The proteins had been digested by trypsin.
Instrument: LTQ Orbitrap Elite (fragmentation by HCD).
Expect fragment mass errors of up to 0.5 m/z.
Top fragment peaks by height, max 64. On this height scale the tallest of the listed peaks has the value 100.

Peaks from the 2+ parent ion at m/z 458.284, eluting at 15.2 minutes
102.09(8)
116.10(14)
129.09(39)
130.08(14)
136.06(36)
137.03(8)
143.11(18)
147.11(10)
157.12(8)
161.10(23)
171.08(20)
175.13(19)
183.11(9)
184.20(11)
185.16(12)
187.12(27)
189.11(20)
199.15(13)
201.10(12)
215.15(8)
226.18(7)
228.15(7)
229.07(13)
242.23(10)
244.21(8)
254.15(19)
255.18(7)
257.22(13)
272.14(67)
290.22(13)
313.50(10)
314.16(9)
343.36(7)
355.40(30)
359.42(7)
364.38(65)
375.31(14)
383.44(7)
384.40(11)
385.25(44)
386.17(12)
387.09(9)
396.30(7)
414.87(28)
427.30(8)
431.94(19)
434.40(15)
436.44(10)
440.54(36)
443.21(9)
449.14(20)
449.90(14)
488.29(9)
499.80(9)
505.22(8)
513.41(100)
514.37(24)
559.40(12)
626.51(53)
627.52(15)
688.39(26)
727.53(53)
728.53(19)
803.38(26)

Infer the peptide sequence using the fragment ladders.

The precursor m/z of 458.284 at charge 2+ translates to a neutral mass of 914.553 Da.

We read the y series from the C-terminus, starting from water plus a proton (19.018):
y1 175.13: +156.11 = R
y2 272.14: +97.01 = P
y3 385.25: +113.11 = L/I
y4 513.41: +128.16 = K/Q
y5 626.51: +113.10 = L/I
y6 727.53: +101.02 = T
Whole peptide (MH+) minus the last y ion: 188.03 = a gap (could be G + M, or S + T, in either order)

b ladder from the N-terminus, baseline proton = 1.007:
b2 189.11: +188.10 = a gap (could be G + M, or S + T, in either order)
b3 290.22: +101.11 = T

Sequence with mass gaps: <188.10>TL(K/Q)LPR. Read L as L or I.

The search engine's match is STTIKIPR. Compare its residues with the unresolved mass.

188.10 Da is ST, whose residues add up to 188.080.
Calculated mass 914.555 Da; observed 914.553 Da.

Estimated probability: 0.99
Interpreted peaks: 157.12 (y(1)-H2O) | 161.10 (a(2)) | 171.08 (b(2)-H2O) | 175.13 (y(1)) | 189.11 (b(2)) | 254.15 (y(2)-H2O) | 257.22 (y(4) 2+ or b(5)-H2O 2+) | 272.14 (y(2)) | 290.22 (b(3)) | 364.38 (y(6) 2+) | 385.25 (y(3)) | 386.17 (y(3) isotope) | 414.87 (y(7) 2+) | 513.41 (y(4)) | 514.37 (y(4) isotope) | 626.51 (y(5)) | 627.52 (y(5) isotope) | 727.53 (y(6)) | 728.53 (y(6) isotope)